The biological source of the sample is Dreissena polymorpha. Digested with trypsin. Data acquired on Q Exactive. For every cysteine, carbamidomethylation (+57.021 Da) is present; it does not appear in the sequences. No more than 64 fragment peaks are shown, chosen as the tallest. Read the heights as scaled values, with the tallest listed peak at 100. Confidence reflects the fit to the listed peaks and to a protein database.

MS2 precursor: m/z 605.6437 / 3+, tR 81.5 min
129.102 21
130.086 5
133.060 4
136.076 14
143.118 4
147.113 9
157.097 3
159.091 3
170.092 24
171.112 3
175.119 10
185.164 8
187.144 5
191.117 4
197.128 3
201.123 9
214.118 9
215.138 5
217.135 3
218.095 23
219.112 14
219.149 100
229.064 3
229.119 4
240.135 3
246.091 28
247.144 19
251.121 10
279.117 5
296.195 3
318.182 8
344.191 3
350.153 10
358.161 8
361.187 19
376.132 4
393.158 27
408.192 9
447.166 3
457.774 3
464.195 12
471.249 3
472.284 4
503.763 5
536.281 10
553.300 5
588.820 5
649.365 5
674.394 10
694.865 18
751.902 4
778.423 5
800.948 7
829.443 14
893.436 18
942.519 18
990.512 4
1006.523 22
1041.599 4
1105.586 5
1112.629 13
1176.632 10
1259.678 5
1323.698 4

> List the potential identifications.
1) FVNMFAVLDELKNM[Oxidation]K (confidence 0.99)

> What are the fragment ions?
y1 (147.113) | y3 (408.192) | y4 (536.281) | y5 (649.365) | y6 (778.423) | y7 (893.436) | y8 (1006.523) | y8^2+ (503.763) | y9 (1105.586) | y9^2+ (553.300) | y10 (1176.632) | y10^2+ (588.820) | y11 (1323.698) | b2 (247.144) | b3 (361.187) | y1-H2O (129.102) | y1-NH3 (130.086) | y3-CH4SO (344.191) | y7-CH4SO (829.443) | y8-CH4SO (942.519) | y9-CH4SO (1041.599) | y10-CH4SO (1112.629) | a2 (219.149) | FAV internal (318.182) | MFA internal (350.153) | LDE internal (358.161) | NMF internal (393.158) | NMFA internal (464.195)

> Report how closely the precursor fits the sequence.
Against the calculated m/z of 605.6442, the error is -0.8 ppm.

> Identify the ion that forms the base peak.
The peak at m/z 219.149 comes from a2, that is, the first 2 residues (FV), charge 1+, minus CO.